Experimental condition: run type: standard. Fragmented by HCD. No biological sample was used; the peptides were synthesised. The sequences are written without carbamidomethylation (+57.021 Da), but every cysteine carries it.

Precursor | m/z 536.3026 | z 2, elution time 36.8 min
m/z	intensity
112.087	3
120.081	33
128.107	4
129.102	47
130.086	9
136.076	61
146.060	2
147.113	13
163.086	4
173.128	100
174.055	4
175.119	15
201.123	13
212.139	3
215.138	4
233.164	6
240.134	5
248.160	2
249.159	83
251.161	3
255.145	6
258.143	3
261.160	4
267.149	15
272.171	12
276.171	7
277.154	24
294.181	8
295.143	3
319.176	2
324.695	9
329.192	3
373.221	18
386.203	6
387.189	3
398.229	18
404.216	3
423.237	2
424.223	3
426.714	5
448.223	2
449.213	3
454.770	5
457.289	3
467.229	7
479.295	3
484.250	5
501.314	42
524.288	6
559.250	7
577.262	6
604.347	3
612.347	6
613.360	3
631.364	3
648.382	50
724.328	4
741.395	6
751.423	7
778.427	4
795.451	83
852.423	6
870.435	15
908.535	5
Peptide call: YIFFKTPR
Est. probability: 99%
Other possibilities: -
PTMs: none | Intensity explained: 61% | Backbone bonds with an ion: 7 of 7
Ions assigned: 795.45 [y6], 249.16 [a2], 136.08 [Imm-Y], 648.38 [y5], 501.31 [y4], 120.08 [Imm-F], 277.15 [b2], 373.22 [y3], 398.23 [y6^2], 175.12 [y1], 267.15 [int FF-28], 272.17 [y2], 324.70 [y5^2], 276.17 [int FK], 524.29 [int FFKT], 255.15 [y2-17], 233.16 [int IF-28], 908.54 [y7], 454.77 [y7^2], 778.43 [y6-17], 261.16 [int IF], 251.16 [y4^2], 295.14 [int FF], 424.22 [b3], 112.09 [Imm-R-17], 423.24 [int FFK]